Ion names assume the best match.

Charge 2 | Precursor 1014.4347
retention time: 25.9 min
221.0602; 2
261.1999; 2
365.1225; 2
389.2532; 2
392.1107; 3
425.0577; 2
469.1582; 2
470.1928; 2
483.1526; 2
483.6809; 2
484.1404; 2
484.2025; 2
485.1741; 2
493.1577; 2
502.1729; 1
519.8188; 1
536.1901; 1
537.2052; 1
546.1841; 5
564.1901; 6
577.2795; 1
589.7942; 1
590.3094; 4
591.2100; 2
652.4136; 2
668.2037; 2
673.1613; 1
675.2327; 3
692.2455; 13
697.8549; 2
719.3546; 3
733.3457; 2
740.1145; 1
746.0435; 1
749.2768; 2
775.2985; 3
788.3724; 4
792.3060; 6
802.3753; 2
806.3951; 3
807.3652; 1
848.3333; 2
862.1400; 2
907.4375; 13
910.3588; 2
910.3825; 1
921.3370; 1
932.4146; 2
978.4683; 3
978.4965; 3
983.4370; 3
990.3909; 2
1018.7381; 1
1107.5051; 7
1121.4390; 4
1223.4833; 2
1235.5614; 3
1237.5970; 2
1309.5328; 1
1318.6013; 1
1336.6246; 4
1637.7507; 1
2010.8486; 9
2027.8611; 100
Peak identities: 392.1107 (b3+), 493.1577 (b4+), 546.1841 (b5-H2O+), 564.1901 (b5+), 590.3094 (y5+), 675.2327 (b6-NH3+), 692.2455 (b6+), 719.3546 (y6+), 775.2985 (b7-H2O+), 788.3724 (y7-H2O+), 806.3951 (y7+), 907.4375 (y8+), 978.4683 (y9+), 1107.5051 (y10+), 1121.4390 (b10+), 1235.5614 (y11+), 1309.5328 (b12+), 1318.6013 (y12-H2O+), 1336.6246 (y12+), 2027.8611 (parent+)
Match: DM[+15.9949]ETAQTQEATSEDSQLK
Match confidence: confident, 99%
Modified residues: oxidation on M2
Share of listed intensity explained: 67%
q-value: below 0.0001
Precursor neutral mass: 2026.855 Da
Residues the ladder does not order: D1-E3, D14-K18

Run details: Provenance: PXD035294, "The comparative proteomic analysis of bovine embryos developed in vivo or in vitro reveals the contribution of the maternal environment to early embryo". Sample from Bos taurus. Recorded for this sample: material: pool of 4 embryos; time: 4-6 cell stage. Proteins were proteolysed with trypsin. Instrument of acquisition: timsTOF.